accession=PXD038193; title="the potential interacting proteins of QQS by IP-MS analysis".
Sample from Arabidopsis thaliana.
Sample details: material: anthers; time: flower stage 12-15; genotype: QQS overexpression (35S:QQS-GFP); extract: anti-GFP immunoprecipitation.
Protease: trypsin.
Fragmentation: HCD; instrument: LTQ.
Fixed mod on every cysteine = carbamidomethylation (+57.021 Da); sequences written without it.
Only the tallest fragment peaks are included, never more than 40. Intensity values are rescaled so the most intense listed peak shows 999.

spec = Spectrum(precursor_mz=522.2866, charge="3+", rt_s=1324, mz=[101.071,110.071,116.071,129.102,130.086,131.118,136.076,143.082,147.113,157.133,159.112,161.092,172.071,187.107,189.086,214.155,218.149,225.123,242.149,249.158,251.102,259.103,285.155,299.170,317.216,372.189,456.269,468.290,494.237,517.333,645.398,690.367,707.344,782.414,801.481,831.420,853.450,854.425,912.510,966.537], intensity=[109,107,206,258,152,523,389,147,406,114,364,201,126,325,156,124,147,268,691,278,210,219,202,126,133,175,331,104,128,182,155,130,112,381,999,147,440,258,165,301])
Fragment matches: 147.113 is y1, 468.290 is y4, 782.414 is y7, 853.450 is y8, 966.537 is y9, 187.107 is b2, 129.102 is y1-18, 130.086 is y1-17, 159.112 is a2, 242.149 is int(LAG), 259.103 is int(SGN), 285.155 is int(GNL), 372.189 is int(SGNL), 101.071 is immonium Q, 110.071 is immonium H
Top hit: VSGNLQLAGEQHALK
Conf.: good, 90%
PTMs: none
Elemental formula: C67H113N21O22
Calculated monoisotopic mass: 1563.8369 Da
Precursor mass error: +0.7 ppm
Explained intensity: 42%
Bond coverage: 6 of 14
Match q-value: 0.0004
Residues whose order the peaks leave open: V1-S2, G3-Q6, G9-Q11, H12-L14